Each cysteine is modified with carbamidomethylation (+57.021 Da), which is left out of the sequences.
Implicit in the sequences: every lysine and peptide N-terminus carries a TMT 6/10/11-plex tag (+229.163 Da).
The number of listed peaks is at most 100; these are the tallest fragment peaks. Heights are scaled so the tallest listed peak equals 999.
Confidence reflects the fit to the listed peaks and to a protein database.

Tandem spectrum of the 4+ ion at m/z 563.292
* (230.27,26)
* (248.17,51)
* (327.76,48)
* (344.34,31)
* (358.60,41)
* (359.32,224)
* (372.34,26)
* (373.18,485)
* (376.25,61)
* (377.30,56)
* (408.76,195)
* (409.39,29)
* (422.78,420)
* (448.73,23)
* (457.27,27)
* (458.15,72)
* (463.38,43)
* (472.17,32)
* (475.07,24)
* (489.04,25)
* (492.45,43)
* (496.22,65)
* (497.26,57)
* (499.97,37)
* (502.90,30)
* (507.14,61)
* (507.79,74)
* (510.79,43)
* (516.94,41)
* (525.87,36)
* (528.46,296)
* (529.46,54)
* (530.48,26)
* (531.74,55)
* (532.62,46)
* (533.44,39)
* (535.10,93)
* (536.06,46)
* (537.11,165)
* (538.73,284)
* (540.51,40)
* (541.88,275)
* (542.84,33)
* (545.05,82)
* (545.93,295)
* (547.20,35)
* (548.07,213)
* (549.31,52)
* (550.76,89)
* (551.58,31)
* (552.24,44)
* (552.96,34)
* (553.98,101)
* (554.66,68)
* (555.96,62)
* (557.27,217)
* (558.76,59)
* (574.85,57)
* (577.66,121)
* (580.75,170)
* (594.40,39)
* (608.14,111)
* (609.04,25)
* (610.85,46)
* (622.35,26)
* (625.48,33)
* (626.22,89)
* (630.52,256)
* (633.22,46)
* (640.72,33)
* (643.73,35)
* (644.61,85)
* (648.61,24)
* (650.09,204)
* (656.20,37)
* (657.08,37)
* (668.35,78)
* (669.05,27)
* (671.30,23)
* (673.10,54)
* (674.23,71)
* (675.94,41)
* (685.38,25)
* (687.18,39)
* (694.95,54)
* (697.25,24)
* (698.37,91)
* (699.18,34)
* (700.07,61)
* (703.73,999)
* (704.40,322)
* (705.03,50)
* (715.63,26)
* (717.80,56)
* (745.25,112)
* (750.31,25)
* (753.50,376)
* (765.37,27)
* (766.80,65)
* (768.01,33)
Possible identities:
1. FACHVFVSQESMRPVAR, probability 99%
Modified residues: only the fixed ones | Elemental formula: C96[13C]4H157N28[15N]O26S2 | Calculated monoisotopic mass: 2249.1401 Da | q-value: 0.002 | Source protein: C-Jun-amino-terminal kinase-interacting protein 2 (Mapk8ip2, Q9ERE9) | Protein positions: 788-804 | Organism: Mus musculus | Neutral mass: 2249.139 Da | Stretches of unproven order: F1-C3, S8-E10, S11-R17
Marked peaks: 408.76 = y7++, 630.52 = y11++, 703.73 = y12++, 753.50 = y13++, 608.14 = b3, 745.25 = b4, 373.18 = b4++, 422.78 = b5++, 545.93 = b7++, 528.46 = y9-H2O++, 609.04 = b3 isotope

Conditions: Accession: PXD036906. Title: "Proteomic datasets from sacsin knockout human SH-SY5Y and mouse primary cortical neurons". The sample is from Mus musculus. enzyme=trypsin. Dissociation method: CID. Fragments were measured at unit resolution, so match them within 0.5 m/z.